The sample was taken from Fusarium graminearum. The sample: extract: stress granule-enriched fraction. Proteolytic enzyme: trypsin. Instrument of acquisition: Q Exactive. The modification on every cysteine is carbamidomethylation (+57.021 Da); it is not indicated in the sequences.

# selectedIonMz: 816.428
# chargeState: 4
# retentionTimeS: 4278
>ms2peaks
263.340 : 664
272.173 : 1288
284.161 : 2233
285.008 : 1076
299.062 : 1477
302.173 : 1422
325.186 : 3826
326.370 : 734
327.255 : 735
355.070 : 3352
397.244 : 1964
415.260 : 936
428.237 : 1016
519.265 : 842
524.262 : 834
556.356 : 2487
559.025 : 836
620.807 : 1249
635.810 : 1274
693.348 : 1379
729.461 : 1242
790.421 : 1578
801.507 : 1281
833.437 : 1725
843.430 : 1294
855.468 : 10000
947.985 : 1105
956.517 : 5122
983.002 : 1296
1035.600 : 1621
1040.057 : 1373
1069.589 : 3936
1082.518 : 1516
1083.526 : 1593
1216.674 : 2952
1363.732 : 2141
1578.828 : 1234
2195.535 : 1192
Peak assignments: 272.173 y2 +PR, 556.356 y5 +VGK, 855.468 y8 +PSD, 428.237 y8^2+, 956.517 y9 +T, 1069.589 y10 +L, 1216.674 y11 +F, 1363.732 y12 +F, 1578.828 y14 +SQ, 833.437 y15^2+ +S, 983.002 y18^2+ +ADL, 302.173 b3 +SLT, 415.260 b4 +L, 693.348 b6 +YD, 284.161 b3-18, 397.244 b4-18, 843.430 b8-18, 325.186 internal PVQ
Shortlist:
#1 SLTLYDPAPVQIADLSSQFFLTPSDVGKPR (good, 90%)
Monoisotopic mass: 3261.6921 Da | Intensity explained: 64% | Protein's organism: Gibberella zeae | Observed mass: 3261.683 Da | Order taken from the database: S1-T3, Y5-D6, P7-I12, A13-L15, S17-Q18, P23-D25, V26-K28, P29-R30